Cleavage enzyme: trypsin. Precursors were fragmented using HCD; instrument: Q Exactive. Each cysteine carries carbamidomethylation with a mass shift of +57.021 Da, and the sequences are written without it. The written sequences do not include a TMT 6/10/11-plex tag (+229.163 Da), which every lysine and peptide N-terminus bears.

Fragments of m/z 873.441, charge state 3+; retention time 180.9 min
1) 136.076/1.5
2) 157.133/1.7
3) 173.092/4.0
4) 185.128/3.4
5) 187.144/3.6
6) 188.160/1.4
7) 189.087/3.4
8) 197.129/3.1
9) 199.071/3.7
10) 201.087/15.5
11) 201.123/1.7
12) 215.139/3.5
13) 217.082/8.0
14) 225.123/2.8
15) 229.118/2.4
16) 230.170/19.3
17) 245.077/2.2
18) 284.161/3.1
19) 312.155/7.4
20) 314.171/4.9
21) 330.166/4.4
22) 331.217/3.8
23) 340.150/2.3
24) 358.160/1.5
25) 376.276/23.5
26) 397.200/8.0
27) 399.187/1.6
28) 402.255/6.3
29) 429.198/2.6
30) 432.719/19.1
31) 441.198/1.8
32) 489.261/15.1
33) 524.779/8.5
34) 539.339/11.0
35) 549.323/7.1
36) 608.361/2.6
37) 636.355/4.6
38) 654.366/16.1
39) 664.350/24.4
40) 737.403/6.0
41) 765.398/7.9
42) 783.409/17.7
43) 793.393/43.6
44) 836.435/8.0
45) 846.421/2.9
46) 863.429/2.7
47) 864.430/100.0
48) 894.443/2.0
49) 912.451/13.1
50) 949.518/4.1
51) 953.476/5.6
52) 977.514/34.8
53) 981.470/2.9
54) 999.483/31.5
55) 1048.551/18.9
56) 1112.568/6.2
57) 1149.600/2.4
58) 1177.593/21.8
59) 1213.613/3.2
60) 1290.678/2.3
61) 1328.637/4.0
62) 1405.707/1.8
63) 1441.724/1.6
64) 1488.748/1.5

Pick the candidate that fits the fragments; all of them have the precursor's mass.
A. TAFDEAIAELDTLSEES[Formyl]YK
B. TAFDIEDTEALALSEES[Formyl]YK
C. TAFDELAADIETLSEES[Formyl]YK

The peptide is TAFDEAIAELDTLSEES[Formyl]YK (A).

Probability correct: 90%
Assigned peaks: immonium Y at 136.076, int. AI-28 at 157.133, int. EA-28 at 173.092, int. AI at 185.128, int. TL-28 at 187.144, int. DT-28 at 189.087, int. TL-18 at 197.129, int. DT-18 at 199.071, int. EA at 201.087, int. LS at 201.123, int. TL at 215.139, int. DT at 217.082, int. LD at 229.118, cleaved tag at 230.170, int. DE at 245.077, int. LDT-18 at 312.155, int. EAI at 314.171, int. LDT at 330.166, b1 at 331.217, int. ELD-18 at 340.150, int. ELD at 358.160, y1 at 376.276, b2 at 402.255, int. DEAI at 429.198, y2 at 539.339, b3 at 549.323, y3-18 at 636.355, y3 at 654.366, b4 at 664.350, y4-18 at 765.398, y4 at 783.409, b5 at 793.393, a6 at 836.435, b6-18 at 846.421, b6 at 864.430, y5-18 at 894.443, y5 at 912.451, a7 at 949.518, b7 at 977.514, y6-18 at 981.470, y6 at 999.483, b8 at 1048.551, y7 at 1112.568, a9 at 1149.600, b9 at 1177.593, y8 at 1213.613, b10 at 1290.678, y9 at 1328.637, b11 at 1405.707, y10 at 1441.724, b12-18 at 1488.748